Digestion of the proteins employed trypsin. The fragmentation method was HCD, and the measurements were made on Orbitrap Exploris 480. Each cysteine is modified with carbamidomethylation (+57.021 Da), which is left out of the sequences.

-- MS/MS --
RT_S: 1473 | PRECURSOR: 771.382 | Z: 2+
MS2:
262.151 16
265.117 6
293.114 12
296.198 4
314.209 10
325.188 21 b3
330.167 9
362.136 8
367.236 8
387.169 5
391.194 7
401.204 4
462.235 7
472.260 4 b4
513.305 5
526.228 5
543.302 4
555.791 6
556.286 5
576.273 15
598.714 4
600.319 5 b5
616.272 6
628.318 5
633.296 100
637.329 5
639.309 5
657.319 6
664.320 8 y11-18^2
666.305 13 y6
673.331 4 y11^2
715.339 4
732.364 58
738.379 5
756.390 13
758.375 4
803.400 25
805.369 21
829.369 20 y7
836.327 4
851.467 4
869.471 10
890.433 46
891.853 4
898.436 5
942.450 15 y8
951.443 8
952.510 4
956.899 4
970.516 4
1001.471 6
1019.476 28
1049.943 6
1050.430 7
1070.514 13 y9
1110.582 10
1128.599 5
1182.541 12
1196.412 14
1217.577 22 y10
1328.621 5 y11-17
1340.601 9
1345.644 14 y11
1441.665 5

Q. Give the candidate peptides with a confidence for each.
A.
1. PVQFQLYSTTSDR | almost certain

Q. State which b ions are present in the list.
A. b3, b4 and b5.

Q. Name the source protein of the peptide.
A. Heat shock protein 70 family protein (MXAN_5323, Q1D1K0), residues 513 to 525.